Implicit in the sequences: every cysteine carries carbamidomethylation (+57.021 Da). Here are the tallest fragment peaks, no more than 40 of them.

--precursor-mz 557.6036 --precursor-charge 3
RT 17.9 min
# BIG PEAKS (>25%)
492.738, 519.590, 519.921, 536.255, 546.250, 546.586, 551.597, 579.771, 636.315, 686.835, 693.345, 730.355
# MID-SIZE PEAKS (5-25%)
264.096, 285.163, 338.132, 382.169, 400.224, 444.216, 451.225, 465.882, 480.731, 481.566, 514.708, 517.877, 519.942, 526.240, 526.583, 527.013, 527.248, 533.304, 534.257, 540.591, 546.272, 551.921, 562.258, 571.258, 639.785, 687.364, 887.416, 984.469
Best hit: NPSTISSPGHCASLSR - 99%
Formula: C67H111N23O25S; Theoretical neutral mass: 1669.7842 Da; Error: +2.8 ppm; Protein: Regenerating islet-derived protein 3-alpha (REG3A, Q06141); Residues: 136-151; Protein's organism: Homo sapiens; Measured neutral mass: 1669.789 Da
Annotation: 533.304 (y5), 693.345 (y6), 887.416 (y8), 444.216 (y8++), 984.469 (y9), 492.738 (y9++), 536.255 (y10++), 579.771 (y11++), 636.315 (y12++), 686.835 (y13++), 730.355 (y14++), 519.590 (y15+++), 527.248 (y10-H2O++), 571.258 (y11-NH3++), 382.169 (b4-H2O), 480.731 (b10-H2O++), 639.785 (b13-H2O++), 551.597 (parent-H2O+++), 551.921 (parent-NH3+++), 519.921 (y15+++ iso1)

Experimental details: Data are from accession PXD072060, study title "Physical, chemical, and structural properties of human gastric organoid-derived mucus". Organisms in this study: Homo sapiens and Sus scrofa domesticus. Conditions of this sample: material: bioengineered gastric mucus (organoid air-liquid interface monolayer); strain: gastric organoid. Proteolysis was carried out with trypsin. Which instrument? Bruker Daltonics timsTOF series.